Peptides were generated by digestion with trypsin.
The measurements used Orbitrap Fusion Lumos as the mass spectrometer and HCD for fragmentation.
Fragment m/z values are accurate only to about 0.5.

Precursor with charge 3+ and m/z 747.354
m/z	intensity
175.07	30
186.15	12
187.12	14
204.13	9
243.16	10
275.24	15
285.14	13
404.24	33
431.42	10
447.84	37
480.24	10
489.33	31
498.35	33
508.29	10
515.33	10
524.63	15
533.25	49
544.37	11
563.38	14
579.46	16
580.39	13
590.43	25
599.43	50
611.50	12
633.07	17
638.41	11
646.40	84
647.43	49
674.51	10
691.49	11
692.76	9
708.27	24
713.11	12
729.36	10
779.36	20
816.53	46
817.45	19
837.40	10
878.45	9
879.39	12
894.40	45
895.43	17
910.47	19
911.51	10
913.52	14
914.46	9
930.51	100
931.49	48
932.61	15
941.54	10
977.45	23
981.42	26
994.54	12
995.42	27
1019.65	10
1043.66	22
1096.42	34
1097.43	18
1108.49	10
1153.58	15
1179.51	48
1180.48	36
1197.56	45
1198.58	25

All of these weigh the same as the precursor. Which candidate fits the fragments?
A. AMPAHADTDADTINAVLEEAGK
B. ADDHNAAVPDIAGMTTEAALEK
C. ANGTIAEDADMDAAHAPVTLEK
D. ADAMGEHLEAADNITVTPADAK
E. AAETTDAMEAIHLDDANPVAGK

Pick A, AMPAHADTDADTINAVLEEAGK. The counts of b and y ions that match are 17 for A, 2 for B, 4 for C, 5 for D and 2 for E.

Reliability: 99%
Labelled peaks:
a(2): 175.07
y(2)-H2O or b(4)²⁺: 186.15
y(2)-NH3: 187.12
y(2): 204.13
y(3): 275.24
y(4): 404.24
a(5): 480.24
b(5): 508.29
y(5): 533.25
b(12)-H2O²⁺: 590.43
b(12)²⁺: 599.43
y(6): 646.40
b(14)²⁺: 713.11
y(8): 816.53
y(8) 13C: 817.45
y(9)-NH3: 913.52
y(9)-NH3 13C: 914.46
y(9): 930.51
y(9) 13C: 931.49
b(10): 981.42
y(20)²⁺: 1019.65
y(10): 1043.66
b(11): 1096.42
b(11) 13C: 1097.43
b(12)-H2O: 1179.51
b(12)-H2O 13C: 1180.48
b(12): 1197.56
b(12) 13C: 1198.58